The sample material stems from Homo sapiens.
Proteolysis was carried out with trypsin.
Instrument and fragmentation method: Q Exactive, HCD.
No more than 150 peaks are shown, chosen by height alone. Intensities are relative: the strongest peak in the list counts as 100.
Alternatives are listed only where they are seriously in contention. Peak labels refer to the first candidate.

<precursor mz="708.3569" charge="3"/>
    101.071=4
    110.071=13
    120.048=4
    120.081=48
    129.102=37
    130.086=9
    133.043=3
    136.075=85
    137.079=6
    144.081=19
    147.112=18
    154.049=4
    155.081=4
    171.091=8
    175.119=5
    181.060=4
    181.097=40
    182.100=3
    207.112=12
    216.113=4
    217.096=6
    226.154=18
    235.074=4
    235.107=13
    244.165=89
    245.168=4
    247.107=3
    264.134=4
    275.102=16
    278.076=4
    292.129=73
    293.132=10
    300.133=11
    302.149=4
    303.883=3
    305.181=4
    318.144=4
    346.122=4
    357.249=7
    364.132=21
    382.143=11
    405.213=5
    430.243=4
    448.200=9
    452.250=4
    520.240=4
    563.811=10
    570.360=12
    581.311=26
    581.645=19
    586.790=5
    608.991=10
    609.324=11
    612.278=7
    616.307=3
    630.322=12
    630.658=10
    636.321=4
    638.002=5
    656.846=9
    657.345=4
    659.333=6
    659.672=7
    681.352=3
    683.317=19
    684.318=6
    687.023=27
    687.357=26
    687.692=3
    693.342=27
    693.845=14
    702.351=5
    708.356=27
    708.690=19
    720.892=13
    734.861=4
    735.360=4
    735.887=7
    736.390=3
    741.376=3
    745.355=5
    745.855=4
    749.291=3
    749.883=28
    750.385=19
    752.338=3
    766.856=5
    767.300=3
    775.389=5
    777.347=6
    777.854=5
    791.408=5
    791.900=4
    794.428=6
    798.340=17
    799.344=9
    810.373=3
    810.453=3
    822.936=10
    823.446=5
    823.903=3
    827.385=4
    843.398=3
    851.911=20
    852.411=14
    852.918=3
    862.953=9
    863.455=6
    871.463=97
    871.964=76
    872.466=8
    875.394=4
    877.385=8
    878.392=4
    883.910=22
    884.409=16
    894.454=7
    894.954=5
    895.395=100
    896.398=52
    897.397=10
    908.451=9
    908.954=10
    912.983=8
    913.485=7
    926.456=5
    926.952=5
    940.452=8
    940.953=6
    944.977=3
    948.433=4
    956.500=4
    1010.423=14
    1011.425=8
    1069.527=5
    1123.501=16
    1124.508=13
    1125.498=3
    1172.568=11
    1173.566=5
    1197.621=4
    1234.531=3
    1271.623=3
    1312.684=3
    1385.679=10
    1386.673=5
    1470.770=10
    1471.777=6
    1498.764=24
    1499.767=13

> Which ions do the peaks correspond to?
147.112: y1
244.165: y2
357.249: y3
570.360: y5
563.811: y10++
1312.684: y12
656.846: y12++
720.892: y13++
794.428: y14++
822.936: y15++
871.463: y16++
581.311: y16+++
944.977: y17++
630.322: y17+++
659.333: y18+++
235.107: b2
382.143: b3
777.347: b14++
883.910: b16++
940.452: b17++
129.102: y1-H2O
130.086: y1-NH3
226.154: y2-H2O
862.953: y16-NH3++
912.983: y17-CH4SO++
217.096: b2-H2O
318.144: b3-CH4SO
364.132: b3-H2O
875.394: b16-NH3++
207.112: a2
687.023: precursor-CH4SO+++
702.351: precursor-H2O+++
708.356: precursor+++
302.149: int PGF
430.243: int PGFK
616.307: int PGFKGE
120.081: F immonium
245.168: y2 isotope
581.645: y16+++ isotope
630.658: y17+++ isotope
657.345: y12++ isotope
659.672: y18+++ isotope
687.357: precursor-CH4SO+++ isotope
687.692: precursor-CH4SO+++ 2nd isotope
708.690: precursor+++ isotope
777.854: b14++ isotope
863.455: y16-NH3++ isotope
871.964: y16++ isotope
872.466: y16++ 2nd isotope
884.409: b16++ isotope
913.485: y17-CH4SO++ isotope
940.953: b17++ isotope

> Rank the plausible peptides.
FSM(ox)PGFKGEGREVDVNLPK, 0.99